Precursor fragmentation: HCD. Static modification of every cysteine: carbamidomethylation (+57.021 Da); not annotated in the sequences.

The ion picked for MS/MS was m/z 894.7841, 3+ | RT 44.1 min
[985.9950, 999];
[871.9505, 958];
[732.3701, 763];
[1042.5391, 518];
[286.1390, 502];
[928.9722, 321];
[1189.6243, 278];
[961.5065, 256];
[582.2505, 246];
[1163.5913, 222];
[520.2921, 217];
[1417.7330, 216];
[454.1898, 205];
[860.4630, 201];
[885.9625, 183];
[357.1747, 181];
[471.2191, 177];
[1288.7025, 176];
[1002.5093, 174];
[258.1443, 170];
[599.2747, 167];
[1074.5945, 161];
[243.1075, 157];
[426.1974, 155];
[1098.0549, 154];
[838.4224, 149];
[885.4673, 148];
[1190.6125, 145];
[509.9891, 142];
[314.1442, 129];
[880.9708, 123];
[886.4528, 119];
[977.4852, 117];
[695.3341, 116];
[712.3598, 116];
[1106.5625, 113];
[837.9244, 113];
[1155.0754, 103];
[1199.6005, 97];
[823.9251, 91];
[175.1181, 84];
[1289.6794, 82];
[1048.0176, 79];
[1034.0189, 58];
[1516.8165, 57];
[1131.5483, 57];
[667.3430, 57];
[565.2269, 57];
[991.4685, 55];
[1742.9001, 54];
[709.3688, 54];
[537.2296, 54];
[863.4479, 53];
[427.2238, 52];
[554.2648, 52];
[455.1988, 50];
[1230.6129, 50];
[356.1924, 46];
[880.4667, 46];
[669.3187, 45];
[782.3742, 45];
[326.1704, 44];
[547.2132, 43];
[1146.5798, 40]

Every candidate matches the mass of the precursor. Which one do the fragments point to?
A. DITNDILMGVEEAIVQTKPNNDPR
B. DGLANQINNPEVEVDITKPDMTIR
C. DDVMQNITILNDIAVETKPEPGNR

Option B. Matches (b and y ions) = 2 for A, 23 for B and 2 for C.

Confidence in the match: confident, 99%
Fragment annotation: 175.1181 (y1), 243.1075 (NQ internal), 258.1443 (a3), 286.1390 (b3), 314.1442 (ANQ internal), 326.1704 (PEV internal), 356.1924 (NQI internal), 357.1747 (b4), 454.1898 (b5-NH3), 471.2191 (b5), 520.2921 (y4), 582.2505 (b6-NH3), 599.2747 (b6), 695.3341 (b7-NH3), 709.3688 (y12²⁺), 712.3598 (b7), 732.3701 (y6), 860.4630 (y7), 863.4479 (y15-NH3²⁺), 871.9505 (y15²⁺), 928.9722 (y16²⁺), 961.5065 (y8), 977.4852 (y17-NH3²⁺), 985.9950 (y17²⁺), 1034.0189 (y18-NH3²⁺), 1042.5391 (y18²⁺), 1074.5945 (y9), 1098.0549 (y19-NH3²⁺), 1106.5625 (y19²⁺), 1155.0754 (y20-NH3²⁺), 1163.5913 (y20²⁺), 1189.6243 (y10), 1288.7025 (y11), 1417.7330 (y12), 1516.8165 (y13), 1742.9001 (y15)